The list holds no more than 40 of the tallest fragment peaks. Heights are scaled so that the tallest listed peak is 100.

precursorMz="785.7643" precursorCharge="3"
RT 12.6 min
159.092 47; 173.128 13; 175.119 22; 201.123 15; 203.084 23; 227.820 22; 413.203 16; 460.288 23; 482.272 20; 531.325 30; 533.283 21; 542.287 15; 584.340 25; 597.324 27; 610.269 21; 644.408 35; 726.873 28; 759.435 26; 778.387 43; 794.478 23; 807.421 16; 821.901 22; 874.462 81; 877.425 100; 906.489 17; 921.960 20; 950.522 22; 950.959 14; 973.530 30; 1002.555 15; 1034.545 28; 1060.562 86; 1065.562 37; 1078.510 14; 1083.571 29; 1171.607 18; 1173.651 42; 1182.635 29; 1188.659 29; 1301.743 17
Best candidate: KLGVDAPLSDSVLSVDDIAATIR
Confidence: almost certain
Theoretical neutral mass: 2354.2693 Da
Mass error: +0.7 ppm
Bonds covered: 13 of 22
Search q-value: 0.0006
Neutral mass: 2354.271 Da
Identified fragments: y_10 = 1060.56, y_8 = 874.46, y_11 = 1173.65, b_11-H2O = 1065.56, y_6 = 644.41, y_9 = 973.53, y_5 = 531.33, b_12 = 1182.64, b_11 = 1083.57, b_21 2+ = 1034.55, y_7 = 759.44, b_6 = 584.34, b_8 = 794.48, y_4 = 460.29, y_1 = 175.12, b_11-H2O 2+ = 533.28, internal PLSD = 413.20, internal LS = 201.12, b_11 2+ = 542.29, internal LS-CO = 173.13
Probable second peptide in the scan: RLPDSGLRSPNMQWDFWSLSPESAHQVAYLMGPR, charge 5, m/z 786.59; its peaks: b_4 = 482.27, y_7 = 807.42, y_8 = 906.49, y_10 = 1171.61

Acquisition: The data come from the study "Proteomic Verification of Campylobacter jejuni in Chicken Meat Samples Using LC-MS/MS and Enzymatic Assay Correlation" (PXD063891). Bacterial colonies isolated from retail chicken meat, screened with a chromogenic hippuricase assay for Campylobacter jejuni, were analysed by shotgun proteomics to verify species identity. Isolates with both positive and negative enzymatic results were included. Recorded for this sample: material: bacterial colonies isolated from retail chicken meat; medium: selective agar, microaerobic, 37 °C; extract: whole-cell lysate, in-gel trypsin digest. Digestion protease: trypsin. For these measurements the instrument was Orbitrap Exploris 240.